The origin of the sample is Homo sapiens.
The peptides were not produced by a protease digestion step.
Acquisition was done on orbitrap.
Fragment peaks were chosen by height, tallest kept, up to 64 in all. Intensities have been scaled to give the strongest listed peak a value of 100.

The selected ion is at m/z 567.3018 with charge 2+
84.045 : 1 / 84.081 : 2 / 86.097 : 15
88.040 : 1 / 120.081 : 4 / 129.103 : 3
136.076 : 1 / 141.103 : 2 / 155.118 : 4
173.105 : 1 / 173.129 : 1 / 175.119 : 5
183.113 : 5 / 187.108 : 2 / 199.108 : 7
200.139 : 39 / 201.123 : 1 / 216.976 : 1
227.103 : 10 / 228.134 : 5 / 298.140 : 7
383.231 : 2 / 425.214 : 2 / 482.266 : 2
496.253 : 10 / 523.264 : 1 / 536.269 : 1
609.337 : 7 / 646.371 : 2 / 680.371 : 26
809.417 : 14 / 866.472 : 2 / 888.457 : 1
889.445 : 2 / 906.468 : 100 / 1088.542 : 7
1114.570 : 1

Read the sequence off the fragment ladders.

The precursor has m/z 567.3018 and charge 2+, which gives a neutral mass of 1132.589 Da.

Beginning at water plus a proton (19.018), read the y ions from the C-terminus:
y1 175.119: +156.101 = R
y3 425.214: +250.095 = a gap that may be C + F, or S + Y (this step gives no order)
y4 496.253: +71.039 = A
y5 609.337: +113.084 = L/I
y6 680.371: +71.034 = A
y7 809.417: +129.046 = E
y8 906.468: +97.051 = P
Difference between MH+ and the last y ion: 227.13 = a gap that may be A + R, or L/I + N, or Q + V (this step gives no order)

These singly charged ions give only part of the sequence: <gap 227.13>PEALA<gap 250.095>R. Mass does not tell L from I, so L stands for either.

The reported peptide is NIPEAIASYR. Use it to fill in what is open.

NI accounts for the 227.13 gap (calc. 227.127).
SY accounts for the 250.095 gap (calc. 250.095).
Its calculated mass is 1132.588 Da, and the precursor gives 1132.589.

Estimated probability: 99%
Identified fragments: 175.119 = y1 | 425.214 = y3 | 496.253 = y4 | 609.337 = y5 | 680.371 = y6 | 809.417 = y7 | 906.468 = y8 | 228.134 = b2 | 888.457 = y8-H2O | 889.445 = y8-NH3 | 200.139 = a2 | 199.108 = int. PE-CO | 227.103 = int. PE | 298.140 = int. PEA | 84.045 = E-H2O immonium | 86.097 = L/I immonium | 136.076 = Y immonium